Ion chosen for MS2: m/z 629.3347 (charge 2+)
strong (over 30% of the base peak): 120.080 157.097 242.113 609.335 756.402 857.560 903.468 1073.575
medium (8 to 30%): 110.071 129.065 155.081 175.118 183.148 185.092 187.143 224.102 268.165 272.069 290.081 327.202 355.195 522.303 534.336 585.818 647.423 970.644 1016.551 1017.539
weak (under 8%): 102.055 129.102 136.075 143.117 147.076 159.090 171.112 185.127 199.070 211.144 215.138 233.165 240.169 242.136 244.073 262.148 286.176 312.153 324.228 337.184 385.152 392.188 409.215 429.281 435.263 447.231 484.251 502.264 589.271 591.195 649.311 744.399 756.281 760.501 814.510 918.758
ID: SPGLFFSLFSR
Match confidence: near certain
Other contenders: none close
Calculated monoisotopic mass: 1256.6554 Da
Matched intensity: 64%
Measured neutral mass: 1256.655 Da
Matched peaks: 120.080 (immonium F), 143.117 (int. GL-CO), 155.081 (int. PG), 157.097 (a2), 171.112 (int. GL), 175.118 (y1), 185.092 (b2), 224.102 (b3-H2O), 242.113 (b3), 262.148 (y2), 268.165 (int. PGL), 327.202 (a4), 337.184 (b4-H2O), 355.195 (b4), 392.188 (y3-NH3), 409.215 (y3), 484.251 (b5-H2O), 502.264 (b5), 522.303 (y4), 585.818 (y10^2), 609.335 (y5), 756.402 (y6), 903.468 (y7), 1016.551 (y8), 1073.575 (y9)

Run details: Organism(s): Homo sapiens. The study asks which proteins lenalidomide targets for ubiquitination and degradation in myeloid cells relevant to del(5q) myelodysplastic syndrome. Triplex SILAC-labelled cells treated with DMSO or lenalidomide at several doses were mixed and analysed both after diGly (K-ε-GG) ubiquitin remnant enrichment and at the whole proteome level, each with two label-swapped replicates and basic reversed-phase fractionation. Experimental condition: extract: diGly (K-epsilon-GG) ubiquitin remnant enrichment; method: triplex SILAC (light/medium/heavy), basic reversed-phase fractionation, Q Exactive; silac mix: light lenalidomide 1 uM, medium lenalidomide 0.1 uM, heavy DMSO; fraction: 7. MS2 fragmentation method: HCD.